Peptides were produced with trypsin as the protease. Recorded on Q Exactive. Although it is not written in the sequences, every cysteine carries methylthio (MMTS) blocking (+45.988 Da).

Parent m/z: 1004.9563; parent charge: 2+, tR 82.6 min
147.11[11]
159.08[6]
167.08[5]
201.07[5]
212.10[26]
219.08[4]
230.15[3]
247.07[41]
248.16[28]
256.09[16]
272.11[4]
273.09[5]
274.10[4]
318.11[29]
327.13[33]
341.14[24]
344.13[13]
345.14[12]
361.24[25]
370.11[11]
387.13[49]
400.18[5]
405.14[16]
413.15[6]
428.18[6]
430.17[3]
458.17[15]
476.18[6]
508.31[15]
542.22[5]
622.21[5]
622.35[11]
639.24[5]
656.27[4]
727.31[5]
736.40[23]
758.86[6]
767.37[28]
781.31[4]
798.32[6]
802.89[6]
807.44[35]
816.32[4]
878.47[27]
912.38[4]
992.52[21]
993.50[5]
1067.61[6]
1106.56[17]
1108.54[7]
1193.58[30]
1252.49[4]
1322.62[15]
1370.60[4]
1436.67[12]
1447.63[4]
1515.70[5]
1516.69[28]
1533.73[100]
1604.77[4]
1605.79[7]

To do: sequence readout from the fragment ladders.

The neutral mass calculated from the precursor m/z 1004.9563 and charge 2+ is 2007.898 Da.

y series, C-terminal residue first, counted from water plus a proton (19.018):
y1 147.11: +128.09 = K
y2 248.16: +101.05 = T
y3 361.24: +113.08 = L/I
y4 508.31: +147.07 = F
y5 622.35: +114.04 = N
y6 736.40: +114.05 = N
y7 807.44: +71.04 = A
y8 878.47: +71.03 = A
y9 992.52: +114.05 = N
y10 1106.56: +114.04 = N
y11 1193.58: +87.02 = S
y12 1322.62: +129.04 = E
y13 1436.67: +114.05 = N
y14 1533.73: +97.06 = P
y15 1604.77: +71.04 = A
From the final y ion to the full peptide (MH+): 404.14 = an open gap

b-ion ladder, read starting at the N-terminus, from a single proton (1.007):
b2 247.07: +246.06 = perhaps C(+45.99) + P, or D + M (order unknown)
b3 318.11: +71.04 = A
b4 405.14: +87.03 = S
b5 476.18: +71.04 = A
b 816.32: +340.14 = an open gap

What the steps support is <246.06>ASAPNESNNAANNFLTK; they leave the rest open. Each L may be isoleucine.

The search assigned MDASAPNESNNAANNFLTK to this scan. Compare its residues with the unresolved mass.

246.06 = MD (calculated 246.067)
Whole peptide: calculated 2007.896 Da, measured 2007.898.

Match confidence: confident
Peak annotations: y1 147.11; AS internal 159.08; PN internal 212.10; a2 219.08; y2-18 230.15; b2 247.07; y2 248.16; DAS-18 internal 256.09; DAS internal 274.10; b3 318.11; PNE internal 341.14; DASA internal 345.14; y3 361.24; b4-18 387.13; b4 405.14; PNES internal 428.18; b5-18 458.17; b5 476.18; y4 508.31; PNESN internal 542.22; y5 622.35; PNESNN internal 656.27; y6 736.40; y14-17(2+) 758.86; y14(2+) 767.37; y15(2+) 802.89; y7 807.44; b8 816.32; y8 878.47; y9 992.52; y10 1106.56; y11 1193.58; y12 1322.62; y13 1436.67; y14-17 1516.69; y14 1533.73; y15 1604.77